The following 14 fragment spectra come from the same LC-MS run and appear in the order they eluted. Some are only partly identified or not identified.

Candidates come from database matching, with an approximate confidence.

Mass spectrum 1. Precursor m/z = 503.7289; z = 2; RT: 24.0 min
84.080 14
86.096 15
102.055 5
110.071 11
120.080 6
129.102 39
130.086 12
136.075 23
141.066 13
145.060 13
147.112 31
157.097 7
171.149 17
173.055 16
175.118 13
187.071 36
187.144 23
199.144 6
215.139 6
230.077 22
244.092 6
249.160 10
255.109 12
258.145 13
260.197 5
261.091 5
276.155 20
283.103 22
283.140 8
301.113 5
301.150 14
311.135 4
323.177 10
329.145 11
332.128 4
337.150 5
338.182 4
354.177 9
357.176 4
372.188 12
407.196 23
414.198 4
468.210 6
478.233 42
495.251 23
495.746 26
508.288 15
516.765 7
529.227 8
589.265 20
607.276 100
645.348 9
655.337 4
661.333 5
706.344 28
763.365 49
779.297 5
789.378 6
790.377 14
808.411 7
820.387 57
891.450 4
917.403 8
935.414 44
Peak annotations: 147.112 -> y1, 276.155 -> y2, 407.196 -> y3, 478.233 -> y4, 607.276 -> y5, 706.344 -> y6, 763.365 -> y7, 820.387 -> y8, 935.414 -> y9, 468.210 -> y9^2, 187.071 -> b2, 244.092 -> b3, 301.113 -> b4, 529.227 -> b6, 129.102 -> y1-H2O, 130.086 -> y1-NH3, 258.145 -> y2-H2O, 589.265 -> y5-H2O, 917.403 -> y9-H2O, 283.103 -> b4-H2O, 145.060 -> N[+0.9840]G-CO internal, 157.097 -> GV internal, 173.055 -> N[+0.9840]G internal, 230.077 -> N[+0.9840]GG internal, 261.091 -> ME internal, 329.145 -> N[+0.9840]GGV internal, 332.128 -> EAM internal, 357.176 -> GVEA internal, 84.080 -> Imm-K-NH3, 102.055 -> Imm-E
Proposed peptide: AN[+0.9840]GGVEAMEK, secure
Calculated monoisotopic mass: 1005.4437 Da
Matched intensity: 65%
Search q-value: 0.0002

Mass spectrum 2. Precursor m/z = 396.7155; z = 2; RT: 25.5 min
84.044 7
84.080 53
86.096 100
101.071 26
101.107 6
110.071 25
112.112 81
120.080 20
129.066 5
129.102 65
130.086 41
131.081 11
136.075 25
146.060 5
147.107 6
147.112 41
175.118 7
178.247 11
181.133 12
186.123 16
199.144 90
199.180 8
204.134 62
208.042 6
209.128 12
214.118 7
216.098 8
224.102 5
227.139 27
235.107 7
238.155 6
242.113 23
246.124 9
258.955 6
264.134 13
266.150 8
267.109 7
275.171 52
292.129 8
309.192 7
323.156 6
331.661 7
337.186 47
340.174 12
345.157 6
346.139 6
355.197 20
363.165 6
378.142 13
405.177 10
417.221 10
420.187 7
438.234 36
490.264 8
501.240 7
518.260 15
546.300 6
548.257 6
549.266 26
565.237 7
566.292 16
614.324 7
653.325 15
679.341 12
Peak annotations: 147.112 -> y1, 204.134 -> y2, 275.171 -> y3, 438.234 -> y4, 566.292 -> y5, 653.325 -> y6, 227.139 -> b2, 355.197 -> b3, 518.260 -> b4, 129.102 -> y1-H2O, 130.086 -> y1-NH3, 186.123 -> y2-H2O, 549.266 -> y5-NH3, 209.128 -> b2-H2O, 337.186 -> b3-H2O, 112.112 -> a1, 199.144 -> a2, 490.264 -> a4, 129.066 -> AG internal, 216.098 -> SQ internal, 235.107 -> YA internal, 264.134 -> QY-CO internal, 292.129 -> QY internal, 363.165 -> QYA internal, 420.187 -> QYAG internal, 84.044 -> Imm-Q-NH3, 84.080 -> Imm-K-NH3, 86.096 -> Imm-L/I, 101.071 -> Imm-Q, 101.107 -> Imm-K, 136.075 -> Imm-Y
Proposed peptide: [+26.0157]-LSQYAGK, probable
Calculated monoisotopic mass: 791.4178 Da
Matched intensity: 76%
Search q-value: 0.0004

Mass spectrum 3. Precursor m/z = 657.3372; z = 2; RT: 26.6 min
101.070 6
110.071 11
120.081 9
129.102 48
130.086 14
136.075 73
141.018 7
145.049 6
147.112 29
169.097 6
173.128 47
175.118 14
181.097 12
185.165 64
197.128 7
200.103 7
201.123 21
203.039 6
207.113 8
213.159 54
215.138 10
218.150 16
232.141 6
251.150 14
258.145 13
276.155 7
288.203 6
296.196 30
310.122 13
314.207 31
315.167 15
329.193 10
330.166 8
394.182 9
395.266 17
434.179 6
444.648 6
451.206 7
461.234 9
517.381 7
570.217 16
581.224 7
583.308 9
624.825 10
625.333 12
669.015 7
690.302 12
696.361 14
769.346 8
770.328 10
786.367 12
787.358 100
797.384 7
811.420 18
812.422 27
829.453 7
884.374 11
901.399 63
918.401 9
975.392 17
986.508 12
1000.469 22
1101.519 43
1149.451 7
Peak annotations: 147.112 -> y1, 218.150 -> y2, 461.234 -> y4, 690.302 -> y6, 787.358 -> y7, 394.182 -> y7^2, 901.399 -> y8, 451.206 -> y8^2, 1000.469 -> y9, 1101.519 -> y10, 213.159 -> b2, 314.207 -> b3, 129.102 -> y1-H2O, 130.086 -> y1-NH3, 201.123 -> y2-NH3, 315.167 -> y3-NH3, 769.346 -> y7-H2O, 770.328 -> y7-NH3, 884.374 -> y8-NH3, 296.196 -> b3-H2O, 395.266 -> b4-H2O, 185.165 -> a2, 197.128 -> LT-H2O internal, 215.138 -> LT internal, 570.217 -> PNN[+0.9840]EN internal
Proposed peptide: VLTVNPNN[+0.9840]ENAK, favoured; alternatively VLTVNPN[+0.9840]NENAK, outside chance
Same sequence; the site is what is uncertain.

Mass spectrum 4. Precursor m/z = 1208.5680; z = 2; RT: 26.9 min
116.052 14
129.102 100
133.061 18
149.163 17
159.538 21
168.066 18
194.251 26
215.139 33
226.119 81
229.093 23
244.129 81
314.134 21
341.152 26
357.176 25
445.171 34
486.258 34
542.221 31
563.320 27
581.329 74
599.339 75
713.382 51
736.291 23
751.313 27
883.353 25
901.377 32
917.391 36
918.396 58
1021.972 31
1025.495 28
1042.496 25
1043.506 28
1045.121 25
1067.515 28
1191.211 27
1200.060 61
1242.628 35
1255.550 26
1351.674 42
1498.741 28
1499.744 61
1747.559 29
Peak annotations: 133.061 -> y1, 917.391 -> y9, 486.258 -> b4, 599.339 -> b5, 713.382 -> b6, 1042.496 -> b9, 1498.741 -> b13, 581.329 -> b5-H2O, 1025.495 -> b9-NH3, 1351.674 -> b12-H2O, 215.139 -> a2, 226.119 -> TAA-H2O internal, 244.129 -> TAA internal, 314.134 -> PTD internal, 357.176 -> LNE internal, 542.221 -> PTDNN internal, 918.396 -> y9 iso1, 1043.506 -> b9 iso1, 1499.744 -> b13 iso1
Proposed peptide: ELDKLNEAEAKQEPTDNNTAAN via the M+1 peak, probable
Calculated monoisotopic mass: 2414.1197 Da
Matched intensity: 55%
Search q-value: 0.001

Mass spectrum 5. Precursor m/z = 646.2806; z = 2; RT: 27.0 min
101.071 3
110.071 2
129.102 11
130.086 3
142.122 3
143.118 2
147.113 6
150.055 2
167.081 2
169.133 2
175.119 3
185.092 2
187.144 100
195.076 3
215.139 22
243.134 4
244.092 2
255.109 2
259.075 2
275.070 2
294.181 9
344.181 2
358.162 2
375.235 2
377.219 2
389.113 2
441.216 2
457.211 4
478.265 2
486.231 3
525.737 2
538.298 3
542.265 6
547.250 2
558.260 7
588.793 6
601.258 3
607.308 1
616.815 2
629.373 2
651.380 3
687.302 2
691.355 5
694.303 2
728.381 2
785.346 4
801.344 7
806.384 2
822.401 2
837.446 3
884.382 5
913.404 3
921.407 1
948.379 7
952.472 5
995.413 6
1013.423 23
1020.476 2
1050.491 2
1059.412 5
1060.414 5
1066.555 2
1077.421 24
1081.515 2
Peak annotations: 147.113 -> y1, 294.181 -> y2, 457.211 -> y3, 558.260 -> y4, 687.302 -> y5, 801.344 -> y6, 948.379 -> y7, 1077.421 -> y8, 215.139 -> b2, 344.181 -> b3, 129.102 -> y1-H2O, 130.086 -> y1-NH3, 884.382 -> y7-CH4SO, 1013.423 -> y8-CH4SO, 1059.412 -> y8-H2O, 187.144 -> a2, 243.134 -> IE internal, 244.092 -> NE internal, 1060.414 -> y8-H2O iso1
Proposed peptide: TIEM[+15.9949]NETM[+31.9898]FK, probable
Calculated monoisotopic mass: 1290.5472 Da
Matched intensity: 68%
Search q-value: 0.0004

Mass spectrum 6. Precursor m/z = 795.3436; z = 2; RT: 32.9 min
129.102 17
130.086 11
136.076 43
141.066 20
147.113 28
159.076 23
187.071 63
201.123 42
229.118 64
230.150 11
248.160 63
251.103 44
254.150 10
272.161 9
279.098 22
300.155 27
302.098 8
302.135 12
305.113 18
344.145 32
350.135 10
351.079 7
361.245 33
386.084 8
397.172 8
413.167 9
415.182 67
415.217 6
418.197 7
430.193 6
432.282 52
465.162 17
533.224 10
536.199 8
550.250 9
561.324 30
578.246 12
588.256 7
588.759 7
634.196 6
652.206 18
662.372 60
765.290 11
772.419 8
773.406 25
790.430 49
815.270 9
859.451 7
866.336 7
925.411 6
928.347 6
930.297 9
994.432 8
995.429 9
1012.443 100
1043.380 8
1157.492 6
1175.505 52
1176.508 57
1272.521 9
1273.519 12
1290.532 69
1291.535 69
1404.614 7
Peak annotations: 147.113 -> y1, 248.160 -> y2, 361.245 -> y3, 432.282 -> y4, 561.324 -> y5, 662.372 -> y6, 790.430 -> y7, 1012.443 -> y8, 1175.505 -> y9, 588.256 -> y9^2, 1290.532 -> y10, 187.071 -> b2, 300.155 -> b3, 415.182 -> b4, 578.246 -> b5, 129.102 -> y1-H2O, 130.086 -> y1-NH3, 230.150 -> y2-H2O, 772.419 -> y7-H2O, 773.406 -> y7-NH3, 994.432 -> y8-H2O, 1157.492 -> y9-H2O, 1272.521 -> y10-H2O, 1273.519 -> y10-NH3, 397.172 -> b4-H2O, 159.076 -> a2, 272.161 -> a3, 550.250 -> a5, 201.123 -> DI-CO internal, 229.118 -> DI internal, 251.103 -> DY-CO internal, 279.098 -> DY internal, 302.135 -> TEA internal, 344.145 -> DID internal, 351.079 -> C[+119.0041]Q internal, 386.084 -> YC[+119.0041] internal, 415.217 -> TEAL internal, 430.193 -> QTEA internal, 136.076 -> Imm-Y, 588.759 -> y9^2 iso1, 995.429 -> y8-H2O iso1, 1176.508 -> y9 iso1, 1291.535 -> y10 iso1
Proposed peptide: ADIDYC[+119.0041]QTEALTK, probable
Calculated monoisotopic mass: 1588.6749 Da
Matched intensity: 86%
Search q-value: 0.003

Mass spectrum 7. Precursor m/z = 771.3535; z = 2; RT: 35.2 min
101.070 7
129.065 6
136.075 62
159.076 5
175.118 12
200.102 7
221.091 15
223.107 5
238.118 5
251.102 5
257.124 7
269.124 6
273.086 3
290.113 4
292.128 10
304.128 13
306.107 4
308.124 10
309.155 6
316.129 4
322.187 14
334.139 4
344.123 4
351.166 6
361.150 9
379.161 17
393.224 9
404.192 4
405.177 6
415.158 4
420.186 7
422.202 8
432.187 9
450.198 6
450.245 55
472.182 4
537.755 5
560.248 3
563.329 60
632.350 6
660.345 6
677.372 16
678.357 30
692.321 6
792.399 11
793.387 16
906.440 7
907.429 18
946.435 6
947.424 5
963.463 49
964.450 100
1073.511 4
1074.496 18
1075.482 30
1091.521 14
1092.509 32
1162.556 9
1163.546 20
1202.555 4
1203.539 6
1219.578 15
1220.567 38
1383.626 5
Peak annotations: 175.118 -> y1, 322.187 -> y2, 393.224 -> y3, 450.245 -> y4, 563.329 -> y5, 678.357 -> y6, 793.387 -> y7, 907.429 -> y8, 964.450 -> y9, 1092.509 -> y10, 1163.546 -> y11, 1220.567 -> y12, 1383.626 -> y13, 692.321 -> y13^2, 159.076 -> b2, 379.161 -> b4, 450.198 -> b5, 946.435 -> y9-H2O, 947.424 -> y9-NH3, 1074.496 -> y10-H2O, 1075.482 -> y10-NH3, 537.755 -> y10-H2O^2, 1202.555 -> y12-H2O, 1203.539 -> y12-NH3, 304.128 -> b3-H2O, 361.150 -> b4-H2O, 432.187 -> b5-H2O, 560.248 -> b6-H2O, 351.166 -> a4, 422.202 -> a5, 129.065 -> GA internal, 200.102 -> AQ internal, 221.091 -> YG internal, 223.107 -> SY-CO internal, 251.102 -> SY internal, 257.124 -> GAQ internal, 290.113 -> SYG-H2O internal, 292.128 -> YGA internal, 308.124 -> SYG internal, 415.158 -> QGND internal, 420.186 -> YGAQ internal, 101.070 -> Imm-Q, 136.075 -> Imm-Y
Proposed peptide: ASYGAQGNDN[+0.9840]IGAFR, favoured; alternatively ASYGAQGN[+0.9840]DNIGAFR, outside chance
Same sequence; the site is what is uncertain.

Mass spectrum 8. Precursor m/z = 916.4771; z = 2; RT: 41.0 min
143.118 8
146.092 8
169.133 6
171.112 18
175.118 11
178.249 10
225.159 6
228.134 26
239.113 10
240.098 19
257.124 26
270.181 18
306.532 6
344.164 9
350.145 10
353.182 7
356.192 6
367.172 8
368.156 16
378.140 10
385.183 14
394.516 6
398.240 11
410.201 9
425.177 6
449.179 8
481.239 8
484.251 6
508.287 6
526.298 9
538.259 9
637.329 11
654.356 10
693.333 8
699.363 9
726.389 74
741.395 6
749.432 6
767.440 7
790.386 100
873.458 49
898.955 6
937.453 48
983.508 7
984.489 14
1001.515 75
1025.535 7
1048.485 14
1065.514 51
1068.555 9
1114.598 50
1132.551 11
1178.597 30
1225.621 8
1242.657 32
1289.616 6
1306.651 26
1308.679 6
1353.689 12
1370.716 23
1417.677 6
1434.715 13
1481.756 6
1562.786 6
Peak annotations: 175.118 -> y1, 1001.515 -> y8, 1114.598 -> y9, 1370.716 -> b12, 983.508 -> y8-H2O, 984.489 -> y8-NH3, 726.389 -> y12-H2O^2, 1225.621 -> b11-NH3, 1353.689 -> b12-NH3, 356.192 -> VQQ internal
Proposed peptide: MDLVQQLSDIVKM[+15.9949]HR via the M+3 peak, probable
Calculated monoisotopic mass: 1827.9335 Da
Matched intensity: 26%
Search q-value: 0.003

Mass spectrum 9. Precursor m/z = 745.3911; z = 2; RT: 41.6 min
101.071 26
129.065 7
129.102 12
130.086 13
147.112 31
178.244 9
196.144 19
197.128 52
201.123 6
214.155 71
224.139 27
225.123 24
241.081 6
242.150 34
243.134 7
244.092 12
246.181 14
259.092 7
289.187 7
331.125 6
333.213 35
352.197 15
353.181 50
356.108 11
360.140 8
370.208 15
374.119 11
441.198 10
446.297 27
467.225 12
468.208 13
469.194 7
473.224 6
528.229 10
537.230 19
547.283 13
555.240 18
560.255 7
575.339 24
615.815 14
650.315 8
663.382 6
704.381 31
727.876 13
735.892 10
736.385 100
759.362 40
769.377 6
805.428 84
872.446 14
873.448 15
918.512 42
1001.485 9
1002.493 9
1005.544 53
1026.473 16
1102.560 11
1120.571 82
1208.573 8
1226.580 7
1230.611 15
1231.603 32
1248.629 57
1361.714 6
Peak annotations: 147.112 -> y1, 246.181 -> y2, 333.213 -> y3, 446.297 -> y4, 575.339 -> y5, 704.381 -> y6, 805.428 -> y7, 918.512 -> y8, 1005.544 -> y9, 1120.571 -> y10, 1248.629 -> y11, 1361.714 -> y12, 242.150 -> b2, 370.208 -> b3, 129.102 -> y1-H2O, 130.086 -> y1-NH3, 1102.560 -> y10-H2O, 1230.611 -> y11-H2O, 1231.603 -> y11-NH3, 615.815 -> y11-H2O^2, 224.139 -> b2-H2O, 225.123 -> b2-NH3, 352.197 -> b3-H2O, 353.181 -> b3-NH3, 467.225 -> b4-H2O, 468.208 -> b4-NH3, 555.240 -> b5-NH3, 769.377 -> b7-NH3, 1026.473 -> b9-H2O, 1226.580 -> b11-H2O, 101.071 -> a1, 214.155 -> a2, 736.385 -> precursor-H2O^2, 201.123 -> SL internal, 241.081 -> EE-H2O internal, 243.134 -> EL internal, 244.092 -> QN[+0.9840] internal, 259.092 -> EE internal, 331.125 -> QN[+0.9840]S internal, 360.140 -> TEE internal, 473.224 -> LTEE internal
Proposed peptide: QLQN[+0.9840]SLTEELSVK, secure
Calculated monoisotopic mass: 1488.7672 Da
Matched intensity: 77%
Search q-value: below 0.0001

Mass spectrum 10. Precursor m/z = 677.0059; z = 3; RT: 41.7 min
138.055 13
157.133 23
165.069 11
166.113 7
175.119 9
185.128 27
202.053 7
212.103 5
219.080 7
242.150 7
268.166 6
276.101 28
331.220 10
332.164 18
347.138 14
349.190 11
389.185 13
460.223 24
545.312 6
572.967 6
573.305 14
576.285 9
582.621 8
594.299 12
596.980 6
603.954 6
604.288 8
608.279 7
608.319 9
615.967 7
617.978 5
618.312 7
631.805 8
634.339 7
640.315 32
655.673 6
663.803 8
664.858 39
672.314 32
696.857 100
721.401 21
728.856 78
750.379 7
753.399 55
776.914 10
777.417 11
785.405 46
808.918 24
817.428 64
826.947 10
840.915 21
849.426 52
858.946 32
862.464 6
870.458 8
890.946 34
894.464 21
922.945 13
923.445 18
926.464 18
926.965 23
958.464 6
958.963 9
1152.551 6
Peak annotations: 175.119 -> y1, 331.220 -> y2, 166.113 -> y2^2, 608.279 -> y10^2, 672.314 -> y11^2, 728.856 -> y12^2, 785.405 -> y13^2, 849.426 -> y14^2, 922.945 -> y15^2, 958.464 -> y16^2, 185.128 -> b2, 332.164 -> b3, 460.223 -> b4, 573.305 -> b5, 663.803 -> y11-NH3^2, 840.915 -> y14-NH3^2, 890.946 -> y15-CH4SO^2, 926.464 -> y16-CH4SO^2, 268.166 -> b3-CH4SO, 157.133 -> a2, 545.312 -> a5, 655.673 -> precursor-CH4SO^3, 347.138 -> AM[+15.9949]Q internal, 389.185 -> M[+15.9949]QI internal, 923.445 -> y15^2 iso1, 926.965 -> y16-CH4SO^2 iso1, 958.963 -> y16^2 iso1
Proposed peptide: LAM[+15.9949]QIIQM[+31.9898]AGMYLGERR, uncertain; alternatively LAM[+15.9949]QIIQMAGM[+31.9898]YLGERR, outside chance
Same sequence; the site is what is uncertain.

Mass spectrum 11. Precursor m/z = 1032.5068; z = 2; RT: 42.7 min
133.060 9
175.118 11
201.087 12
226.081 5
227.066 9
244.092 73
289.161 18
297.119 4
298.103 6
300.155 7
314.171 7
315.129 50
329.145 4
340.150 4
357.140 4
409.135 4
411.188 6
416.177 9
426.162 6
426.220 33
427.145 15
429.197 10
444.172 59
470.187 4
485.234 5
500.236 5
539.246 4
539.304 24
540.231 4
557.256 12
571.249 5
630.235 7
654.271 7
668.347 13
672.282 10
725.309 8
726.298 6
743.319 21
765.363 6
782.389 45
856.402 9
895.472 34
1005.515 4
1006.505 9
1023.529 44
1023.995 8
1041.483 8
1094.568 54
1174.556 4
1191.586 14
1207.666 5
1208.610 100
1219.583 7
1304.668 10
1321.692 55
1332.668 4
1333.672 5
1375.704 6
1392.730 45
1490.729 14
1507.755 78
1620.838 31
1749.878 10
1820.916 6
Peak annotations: 175.118 -> y1, 289.161 -> y2, 426.220 -> y3, 539.304 -> y4, 668.347 -> y5, 782.389 -> y6, 895.472 -> y7, 1023.529 -> y8, 1094.568 -> y9, 1208.610 -> y10, 1321.692 -> y11, 1392.730 -> y12, 1507.755 -> y13, 1620.838 -> y14, 1749.878 -> y15, 1820.916 -> y16, 244.092 -> b2, 315.129 -> b3, 444.172 -> b4, 557.256 -> b5, 672.282 -> b6, 743.319 -> b7, 856.402 -> b8, 1041.483 -> b10, 765.363 -> y6-NH3, 1005.515 -> y8-H2O, 1006.505 -> y8-NH3, 1191.586 -> y10-NH3, 1304.668 -> y11-NH3, 1375.704 -> y12-NH3, 1490.729 -> y13-NH3, 226.081 -> b2-H2O, 227.066 -> b2-NH3, 297.119 -> b3-H2O, 298.103 -> b3-NH3, 426.162 -> b4-H2O, 427.145 -> b4-NH3, 539.246 -> b5-H2O, 540.231 -> b5-NH3, 654.271 -> b6-H2O, 725.309 -> b7-H2O, 726.298 -> b7-NH3, 416.177 -> a4, 1023.995 -> precursor-NH3^2, 201.087 -> AE internal, 300.155 -> IDA internal, 314.171 -> AEI internal, 329.145 -> QAE internal, 429.197 -> AEID internal, 485.234 -> QINE internal
Proposed peptide: DQAEIDALNAQINELHNR, favoured

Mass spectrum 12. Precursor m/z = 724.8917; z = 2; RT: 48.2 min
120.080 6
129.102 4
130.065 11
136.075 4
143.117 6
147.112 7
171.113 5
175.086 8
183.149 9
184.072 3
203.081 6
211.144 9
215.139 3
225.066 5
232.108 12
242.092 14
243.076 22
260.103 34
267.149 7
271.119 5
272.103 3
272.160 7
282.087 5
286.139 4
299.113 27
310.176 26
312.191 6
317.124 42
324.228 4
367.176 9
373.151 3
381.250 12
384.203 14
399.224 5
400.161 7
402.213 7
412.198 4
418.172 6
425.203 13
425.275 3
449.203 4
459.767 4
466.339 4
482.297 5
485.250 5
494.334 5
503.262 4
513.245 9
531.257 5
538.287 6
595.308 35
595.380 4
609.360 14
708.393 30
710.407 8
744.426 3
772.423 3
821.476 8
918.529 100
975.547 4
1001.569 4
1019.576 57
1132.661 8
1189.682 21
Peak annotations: 147.112 -> y1, 310.176 -> y2, 425.203 -> y3, 538.287 -> y4, 595.308 -> y5, 708.393 -> y6, 821.476 -> y7, 918.529 -> y8, 459.767 -> y8^2, 1019.576 -> y9, 1132.661 -> y10, 1189.682 -> y11, 260.103 -> b2, 317.124 -> b3, 531.257 -> b5, 129.102 -> y1-H2O, 1001.569 -> y9-H2O, 242.092 -> b2-H2O, 299.113 -> b3-H2O, 412.198 -> b4-H2O, 513.245 -> b5-H2O, 232.108 -> a2, 503.262 -> a5, 143.117 -> GI-CO internal, 171.113 -> GI internal, 183.149 -> PI-CO internal, 211.144 -> PI internal, 215.139 -> IT internal, 272.160 -> GIT internal, 286.139 -> GID internal, 312.191 -> ITP internal, 324.228 -> PII internal, 381.250 -> PIIG internal, 399.224 -> IGID internal, 425.275 -> ITPI internal, 449.203 -> GIDY internal, 494.334 -> PIIGI internal, 609.360 -> PIIGID internal, 136.075 -> Imm-Y
Proposed peptide: GW[+15.9949]GITPIIGIDYK, favoured

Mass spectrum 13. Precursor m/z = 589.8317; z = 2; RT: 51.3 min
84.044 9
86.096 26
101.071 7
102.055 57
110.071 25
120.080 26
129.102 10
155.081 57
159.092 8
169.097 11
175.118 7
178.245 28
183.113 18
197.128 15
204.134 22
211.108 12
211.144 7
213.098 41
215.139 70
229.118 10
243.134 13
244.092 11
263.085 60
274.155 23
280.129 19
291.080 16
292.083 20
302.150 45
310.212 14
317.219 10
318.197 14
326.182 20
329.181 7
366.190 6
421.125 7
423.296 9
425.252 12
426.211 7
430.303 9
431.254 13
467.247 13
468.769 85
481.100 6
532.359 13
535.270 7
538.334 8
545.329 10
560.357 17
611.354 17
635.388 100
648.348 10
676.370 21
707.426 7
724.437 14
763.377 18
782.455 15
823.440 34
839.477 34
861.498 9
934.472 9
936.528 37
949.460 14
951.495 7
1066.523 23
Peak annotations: 213.098 -> y2, 326.182 -> y3, 425.252 -> y4, 538.334 -> y5, 635.388 -> y6, 318.197 -> y6^2, 782.455 -> y7, 839.477 -> y8, 936.528 -> y9, 468.769 -> y9^2, 243.134 -> b2, 102.055 -> a1, 215.139 -> a2, 155.081 -> PG internal, 211.144 -> LP internal, 302.150 -> PGF internal, 310.212 -> PIV internal, 423.296 -> PIVL internal, 560.357 -> PIVLH internal, 611.354 -> PGFPIV internal, 84.044 -> Imm-E-H2O, 86.096 -> Imm-L/I, 110.071 -> Imm-H, 120.080 -> Imm-F
Proposed peptide: ELPGFPIVLHG, secure
Calculated monoisotopic mass: 1177.6495 Da
Matched intensity: 57%
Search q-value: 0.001

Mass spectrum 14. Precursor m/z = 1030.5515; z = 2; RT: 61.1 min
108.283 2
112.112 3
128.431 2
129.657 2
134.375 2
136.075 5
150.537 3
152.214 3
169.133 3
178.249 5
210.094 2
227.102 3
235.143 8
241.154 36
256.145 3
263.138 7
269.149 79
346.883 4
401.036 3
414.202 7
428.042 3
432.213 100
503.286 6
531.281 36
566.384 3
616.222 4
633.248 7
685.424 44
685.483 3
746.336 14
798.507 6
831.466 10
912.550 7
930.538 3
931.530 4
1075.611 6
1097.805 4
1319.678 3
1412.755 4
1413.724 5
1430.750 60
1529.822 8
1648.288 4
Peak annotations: 685.424 -> y6, 798.507 -> y7, 912.550 -> y8, 1075.611 -> y9, 1430.750 -> y12, 1529.822 -> y13, 269.149 -> b2, 432.213 -> b3, 531.281 -> b4, 1413.724 -> y12-NH3, 414.202 -> b3-H2O, 241.154 -> a2, 503.286 -> a4, 227.102 -> PE internal, 235.143 -> YV-CO internal, 263.138 -> YV internal, 633.248 -> PEEYN internal, 746.336 -> PEEYNL internal, 136.075 -> Imm-Y
Proposed peptide: [+26.0157]-EIYVVPEEYNLPNLTLK, probable
Calculated monoisotopic mass: 2059.0878 Da
Matched intensity: 84%
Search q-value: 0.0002

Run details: The sample was obtained from Prevotella intermedia ATCC 25611 = DSM 20706. Sample details: strain: ATCC 25611. The digesting enzyme was trypsin. Recorded on Orbitrap Fusion Lumos.